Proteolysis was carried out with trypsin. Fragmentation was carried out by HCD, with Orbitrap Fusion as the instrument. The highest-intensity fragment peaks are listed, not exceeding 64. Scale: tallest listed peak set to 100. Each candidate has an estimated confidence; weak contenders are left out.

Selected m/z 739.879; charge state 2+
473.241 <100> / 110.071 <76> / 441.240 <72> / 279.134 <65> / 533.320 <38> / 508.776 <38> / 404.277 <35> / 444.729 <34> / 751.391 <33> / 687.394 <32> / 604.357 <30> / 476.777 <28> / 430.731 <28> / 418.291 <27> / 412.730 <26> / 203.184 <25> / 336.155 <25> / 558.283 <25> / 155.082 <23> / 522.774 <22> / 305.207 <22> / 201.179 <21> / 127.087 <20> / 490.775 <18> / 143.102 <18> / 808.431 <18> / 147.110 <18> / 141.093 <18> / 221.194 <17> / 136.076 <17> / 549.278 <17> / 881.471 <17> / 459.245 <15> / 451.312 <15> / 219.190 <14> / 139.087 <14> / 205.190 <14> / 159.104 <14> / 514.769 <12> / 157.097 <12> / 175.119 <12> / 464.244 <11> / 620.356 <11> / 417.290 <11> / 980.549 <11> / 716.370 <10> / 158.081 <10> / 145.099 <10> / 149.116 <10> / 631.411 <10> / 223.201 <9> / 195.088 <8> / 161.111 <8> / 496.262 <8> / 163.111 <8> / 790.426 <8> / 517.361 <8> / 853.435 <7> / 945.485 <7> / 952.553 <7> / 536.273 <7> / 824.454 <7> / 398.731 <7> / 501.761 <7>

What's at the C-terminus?
Tyrosine, i.e. Y.

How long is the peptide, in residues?
11 amino acid residues.

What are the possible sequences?
[iTRAQ8plex]-IDAM[Oxidation]HGVVGPY, 99%

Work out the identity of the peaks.
mz,ion
110.071,H immonium
136.076,Y immonium
279.134,y(2)
336.155,y(3)
418.291,b(1)
444.729,b(5)²⁺
473.241,b(6)²⁺
522.774,b(7)²⁺
533.320,b(2)
604.357,b(3)
687.394,b(4)-CH4SO
751.391,b(4)
824.454,b(5)-CH4SO
881.471,b(6)-CH4SO
945.485,b(6)
980.549,b(7)-CH4SO